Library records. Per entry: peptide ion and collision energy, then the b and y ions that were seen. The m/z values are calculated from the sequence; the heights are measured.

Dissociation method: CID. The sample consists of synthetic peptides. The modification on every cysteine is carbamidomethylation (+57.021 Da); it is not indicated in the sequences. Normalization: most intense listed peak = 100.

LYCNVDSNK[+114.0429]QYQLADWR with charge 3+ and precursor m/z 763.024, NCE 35
274.135   2 [y4 2+]
277.155   17 [b2]
361.198   100 [y2]
394.706   6 [y6 2+]
437.185   21 [b3]
476.225   34 [y3]
540.267   6 [y8 2+]
547.262   58 [y4]
551.228   8 [b4]
604.772   21 [b9 2+]
650.297   48 [b5]
660.346   86 [y5]
661.336   38 [y9 2+]
668.801   17 [b10 2+]
718.357   18 [y10 2+]
750.333   27 [b11 2+]
788.405   51 [y6]
814.362   13 [b12 2+]
819.387   80 [y12 2+]
852.356   30 [b7]
868.921   27 [y13 2+]
870.904   28 [b13 2+]
906.423   19 [b14 2+]
925.943   80 [y14 2+]
951.468   61 [y7]
963.936   75 [b15 2+]
966.399   15 [b8]
1005.958   89 [y15 2+]
1056.976   12 [b16 2+]
1079.527   17 [y8]
1208.536   8 [b9]
1321.665   3 [y9]
1336.595   3 [b10]
1499.658   6 [b11]

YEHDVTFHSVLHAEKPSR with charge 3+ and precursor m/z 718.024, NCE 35
359.204   10 [y3]
412.722   13 [y7 2+]
430.172   10 [b3]
469.264   10 [y8 2+]
487.299   23 [y4]
515.225   3 [b8 2+]
518.799   7 [y9 2+]
545.199   13 [b4]
558.741   7 [b9 2+]
562.315   10 [y10 2+]
608.275   7 [b10 2+]
616.341   20 [y5]
630.844   10 [y11 2+]
644.267   17 [b5]
664.817   13 [b11 2+]
687.378   37 [y6]
704.378   10 [y12 2+]
733.347   13 [b12 2+]
745.315   3 [b6]
754.902   67 [y13 2+]
768.865   13 [b13 2+]
804.436   67 [y14 2+]
824.437   33 [y7]
833.386   20 [b14 2+]
861.950   100 [y15 2+]
892.384   3 [b7]
897.434   10 [b15 2+]
930.479   57 [y16 2+]
937.521   17 [y8]
1029.443   3 [b8]
1036.590   7 [y9]
1123.622   7 [y10]
1328.627   7 [b11]

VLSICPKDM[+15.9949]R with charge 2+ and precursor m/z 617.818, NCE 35
213.160   4 [b2]
300.192   4 [b3]
322.154   56 [y2]
411.683   5 [y6 2+]
413.276   1 [b4]
437.181   4 [y3]
468.225   8 [y7 2+]
511.742   47 [y8 2+]
530.762   1 [b9 2+]
565.276   3 [y4]
568.284   10 [y9 2+]
573.307   5 [b5]
662.329   31 [y5]
798.454   1 [b7]
822.360   29 [y6]
913.481   100 [b8]
935.444   5 [y7]
1022.476   12 [y8]
1060.517   1 [b9]

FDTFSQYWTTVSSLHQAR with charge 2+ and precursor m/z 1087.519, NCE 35
364.150   2 [b3]
374.215   8 [y3]
511.274   21 [y4]
624.358   10 [y5]
711.390   26 [y6]
724.868   1 [y12 2+]
726.309   4 [b6]
788.897   3 [y13 2+]
798.422   100 [y7]
889.373   12 [b7]
897.490   30 [y8]
905.947   13 [y15 2+]
956.471   42 [y16 2+]
964.944   2 [b16 2+]
998.538   49 [y9]
1000.463   2 [b17 2+]
1013.984   4 [y17 2+]
1075.452   7 [b8]
1099.585   70 [y10]
1176.500   6 [b9]
1277.547   3 [b10]
1285.665   83 [y11]
1376.616   4 [b11]
1448.728   45 [y12]
1463.648   2 [b12]
1576.787   8 [y13]
1663.819   9 [y14]
1800.823   8 [b15]
1928.881   7 [b16]

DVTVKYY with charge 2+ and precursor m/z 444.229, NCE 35
182.081   9 [y1]
215.103   34 [b2]
316.150   9 [b3]
337.181   4 [y5 2+]
345.145   5 [y2]
353.692   1 [b6 2+]
386.716   2 [y6 2+]
415.219   3 [b4]
473.239   6 [y3]
543.314   2 [b5]
572.308   13 [y4]
673.356   100 [y5]
706.377   9 [b6]

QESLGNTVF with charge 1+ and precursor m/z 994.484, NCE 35
345.140   2 [b3]
458.225   7 [b4]
480.245   2 [y4]
515.246   4 [b5]
537.267   15 [y5]
629.289   15 [b6]
650.351   17 [y6]
730.337   22 [b7]
737.383   43 [y7]
829.405   100 [b8]